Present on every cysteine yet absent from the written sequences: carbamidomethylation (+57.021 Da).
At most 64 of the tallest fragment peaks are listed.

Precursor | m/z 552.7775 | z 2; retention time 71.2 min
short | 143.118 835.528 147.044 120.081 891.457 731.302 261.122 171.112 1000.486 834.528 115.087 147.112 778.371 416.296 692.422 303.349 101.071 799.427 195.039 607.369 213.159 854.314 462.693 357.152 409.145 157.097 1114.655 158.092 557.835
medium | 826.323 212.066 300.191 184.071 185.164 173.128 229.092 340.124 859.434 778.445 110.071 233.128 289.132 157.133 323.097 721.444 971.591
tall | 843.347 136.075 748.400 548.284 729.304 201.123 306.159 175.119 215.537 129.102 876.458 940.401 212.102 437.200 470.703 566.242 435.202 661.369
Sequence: NNQSILEMR - 0.99
Modified residues: none; Calculated monoisotopic mass: 1103.5393 Da; Bond coverage: 7 of 8; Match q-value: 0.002; Measured neutral mass: 1103.540 Da; Order not shown by the fragments: none
Labelled peaks: {"101.071": "imm Q", "158.092": "y(1)-NH3", "175.119": "y(1)", "212.066": "b(2)-NH3", "229.092": "b(2)", "289.132": "y(2)-NH3", "306.159": "y(2)", "340.124": "b(3)-NH3", "357.152": "b(3)", "435.202": "y(3)", "548.284": "y(4)", "661.369": "y(5)", "748.400": "y(6)", "859.434": "y(7)-NH3", "876.458": "y(7)"}
Likely co-fragmented peptide: YPNYEMMR (2+), giving b(2) 261.122, y(3) 437.200, y(4) 566.242, y(5) 729.304, y(6) 843.347, y(7) 940.401

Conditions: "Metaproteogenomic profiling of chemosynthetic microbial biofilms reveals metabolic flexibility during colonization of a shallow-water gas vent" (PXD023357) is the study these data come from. Conditions of this sample: organism: microbial mat metagenome (Epsilon- and Gammaproteobacteria); material: filamentous microbial biofilm; setting: shallow-water marine gas vent, about 3 m depth; extract: total protein, Laemmli buffer and urea, in-gel trypsin digest; method: label-free nanoLC-MS/MS, C18, Q Exactive HF, data-dependent acquisition. Proteolysis: trypsin.